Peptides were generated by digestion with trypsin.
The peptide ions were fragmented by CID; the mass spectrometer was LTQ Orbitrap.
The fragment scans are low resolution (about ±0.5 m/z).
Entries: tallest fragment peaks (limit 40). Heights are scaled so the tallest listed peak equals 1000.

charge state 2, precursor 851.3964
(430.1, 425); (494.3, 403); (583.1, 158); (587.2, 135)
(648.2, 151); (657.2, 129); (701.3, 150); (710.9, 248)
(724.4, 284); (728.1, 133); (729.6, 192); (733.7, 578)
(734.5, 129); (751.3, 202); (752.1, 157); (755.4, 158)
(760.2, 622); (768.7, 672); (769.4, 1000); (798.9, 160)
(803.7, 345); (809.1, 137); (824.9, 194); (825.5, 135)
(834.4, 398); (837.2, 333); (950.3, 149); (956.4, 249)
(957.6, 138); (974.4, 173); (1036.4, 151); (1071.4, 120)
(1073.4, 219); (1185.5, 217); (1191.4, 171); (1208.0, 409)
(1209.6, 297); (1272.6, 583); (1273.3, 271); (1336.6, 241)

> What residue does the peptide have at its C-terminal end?
Phenylalanine (F)

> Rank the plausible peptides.
QTTVSNSQQAYQEAF [0.99]

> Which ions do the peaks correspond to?
y(4)	494.3
y(5)	657.2
y(9)	1071.4
y(10)	1185.5
y(11)	1272.6
b(4)	430.1
b(9)	974.4
b(12)	1336.6
b(7)-17	701.3
b(9)-18	956.4
b(11)-17	1191.4